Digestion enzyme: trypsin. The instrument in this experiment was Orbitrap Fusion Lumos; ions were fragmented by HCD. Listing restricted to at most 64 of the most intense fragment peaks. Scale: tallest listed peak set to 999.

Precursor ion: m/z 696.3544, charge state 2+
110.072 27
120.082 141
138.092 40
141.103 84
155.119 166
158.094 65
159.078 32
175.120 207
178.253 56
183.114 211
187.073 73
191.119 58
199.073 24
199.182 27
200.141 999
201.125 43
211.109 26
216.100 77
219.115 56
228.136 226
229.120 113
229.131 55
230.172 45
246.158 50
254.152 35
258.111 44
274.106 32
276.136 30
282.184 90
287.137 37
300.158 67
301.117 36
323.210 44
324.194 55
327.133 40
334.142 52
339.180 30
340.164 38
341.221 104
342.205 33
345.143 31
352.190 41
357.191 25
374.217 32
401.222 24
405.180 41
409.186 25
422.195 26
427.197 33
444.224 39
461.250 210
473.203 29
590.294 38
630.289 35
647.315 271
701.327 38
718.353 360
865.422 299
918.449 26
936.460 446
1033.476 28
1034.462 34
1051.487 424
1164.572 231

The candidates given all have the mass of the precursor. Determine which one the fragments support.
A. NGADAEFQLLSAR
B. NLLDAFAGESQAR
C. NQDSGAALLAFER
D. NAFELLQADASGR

B, namely NLLDAFAGESQAR.

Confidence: 0.99
Peaks accounted for: a2 = 200.141; y9 = 936.460; y10 = 1051.487; y7 = 718.353; y8 = 865.422; y6 = 647.315; y11 = 1164.572; b2 = 228.136; y4 = 461.250; y1 = 175.120; immonium F = 120.082; int(LD) = 229.120; b3 = 341.221; int(SQ) = 216.100; int(DA) = 187.073; int(LDA) = 300.158; y1-NH3 = 158.094; int(AF-CO) = 191.119; int(AF) = 219.115; y2-NH3 = 229.131; b3-NH3 = 324.194; int(DAF) = 334.142; y2 = 246.158; int(AGE) = 258.111; b3-H2O = 323.210; int(LD-CO) = 201.125; int(DAFA) = 405.180; int(ESQ-H2O) = 327.133; y4-NH3 = 444.224; y5 = 590.294; y7-NH3 = 701.327; int(SQA) = 287.137; y6-NH3 = 630.289; y10-NH3 = 1034.462; int(LLD) = 342.205; int(GES) = 274.106; int(DA-CO) = 159.078; y3 = 374.217; int(ESQ) = 345.143; int(FAG) = 276.136; y10-H2O = 1033.476; b2-NH3 = 211.109; y9-H2O = 918.449; y3-NH3 = 357.191